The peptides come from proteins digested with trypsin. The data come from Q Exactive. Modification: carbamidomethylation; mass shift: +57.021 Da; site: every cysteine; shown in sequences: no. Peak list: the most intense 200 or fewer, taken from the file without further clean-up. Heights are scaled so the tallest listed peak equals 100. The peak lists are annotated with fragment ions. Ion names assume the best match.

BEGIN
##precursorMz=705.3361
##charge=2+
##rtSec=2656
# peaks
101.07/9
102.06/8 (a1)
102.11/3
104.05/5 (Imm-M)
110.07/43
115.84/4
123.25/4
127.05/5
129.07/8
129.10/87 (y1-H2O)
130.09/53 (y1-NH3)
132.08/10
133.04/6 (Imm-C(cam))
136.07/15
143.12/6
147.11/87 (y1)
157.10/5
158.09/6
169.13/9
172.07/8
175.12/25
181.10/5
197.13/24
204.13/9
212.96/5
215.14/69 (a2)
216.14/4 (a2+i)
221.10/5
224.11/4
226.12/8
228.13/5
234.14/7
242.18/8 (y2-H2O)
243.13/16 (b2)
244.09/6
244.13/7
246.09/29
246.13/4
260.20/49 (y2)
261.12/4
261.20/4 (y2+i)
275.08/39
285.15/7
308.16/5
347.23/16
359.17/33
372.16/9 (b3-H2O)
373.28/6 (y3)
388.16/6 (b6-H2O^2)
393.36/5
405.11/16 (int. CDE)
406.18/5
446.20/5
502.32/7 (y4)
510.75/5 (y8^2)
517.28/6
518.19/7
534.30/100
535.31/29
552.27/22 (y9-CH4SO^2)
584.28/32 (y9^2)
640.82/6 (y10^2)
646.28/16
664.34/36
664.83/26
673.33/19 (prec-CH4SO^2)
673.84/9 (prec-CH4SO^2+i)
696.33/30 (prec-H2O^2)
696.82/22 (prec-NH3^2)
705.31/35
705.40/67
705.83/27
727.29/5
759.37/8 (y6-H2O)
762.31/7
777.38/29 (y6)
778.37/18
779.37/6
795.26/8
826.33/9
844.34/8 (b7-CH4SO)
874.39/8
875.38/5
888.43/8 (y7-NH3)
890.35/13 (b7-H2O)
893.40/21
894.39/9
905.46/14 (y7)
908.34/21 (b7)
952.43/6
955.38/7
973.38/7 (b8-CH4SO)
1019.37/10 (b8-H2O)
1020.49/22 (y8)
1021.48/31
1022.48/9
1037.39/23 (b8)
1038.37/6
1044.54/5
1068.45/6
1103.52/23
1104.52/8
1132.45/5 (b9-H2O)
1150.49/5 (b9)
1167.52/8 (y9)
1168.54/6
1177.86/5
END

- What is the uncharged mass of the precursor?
  1408.658 Da, which is the difference m/z − 1.00728 multiplied by 2.

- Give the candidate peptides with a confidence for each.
  EIM(+15.99)DKCDEIIK
Confidence in the match: almost certain, 99%